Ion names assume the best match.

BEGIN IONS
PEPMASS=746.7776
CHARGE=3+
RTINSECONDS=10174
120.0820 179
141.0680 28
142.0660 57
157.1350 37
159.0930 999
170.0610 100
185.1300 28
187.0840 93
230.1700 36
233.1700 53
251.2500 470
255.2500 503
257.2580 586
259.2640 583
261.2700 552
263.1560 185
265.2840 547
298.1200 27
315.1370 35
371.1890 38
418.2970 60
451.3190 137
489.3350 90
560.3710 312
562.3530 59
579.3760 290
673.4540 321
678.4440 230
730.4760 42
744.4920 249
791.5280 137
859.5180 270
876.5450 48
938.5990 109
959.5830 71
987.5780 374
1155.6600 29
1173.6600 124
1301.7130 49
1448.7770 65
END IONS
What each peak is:
451.3190  y1 +K[TMTpro]
730.4760  b4
159.0930  Imm-W
Proposed sequence: [TMTpro]-AQILVADTWSVLEGK[TMTpro]
Reliability: 0.55
Also possible: none found
Likely also present: [TMTpro]-LAALADQWQFLVQK[TMTpro] (3+), giving b2 489.3350, b3 560.3710, y2 579.3760, b4 673.4540, y3 678.4440, b5 744.4920, y4 791.5280, b6 859.5180, y5 938.5990, b7 987.5780, b8 1173.6600, b9 1301.7130, b10 1448.7770

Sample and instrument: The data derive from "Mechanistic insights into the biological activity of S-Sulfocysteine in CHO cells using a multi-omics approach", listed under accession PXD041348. Organism(s): Cricetulus griseus. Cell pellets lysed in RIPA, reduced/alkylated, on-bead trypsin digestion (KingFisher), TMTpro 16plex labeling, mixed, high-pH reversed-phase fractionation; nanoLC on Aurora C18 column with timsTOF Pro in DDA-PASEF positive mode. Conditions of this sample: run type: fraction series; strain: CHO-K1 GS; material: cells; extract: tryptic peptides, high pH reversed-phase fraction; fraction: fraction 4. The proteins had been digested by trypsin. Spectrometer: timsTOF Pro.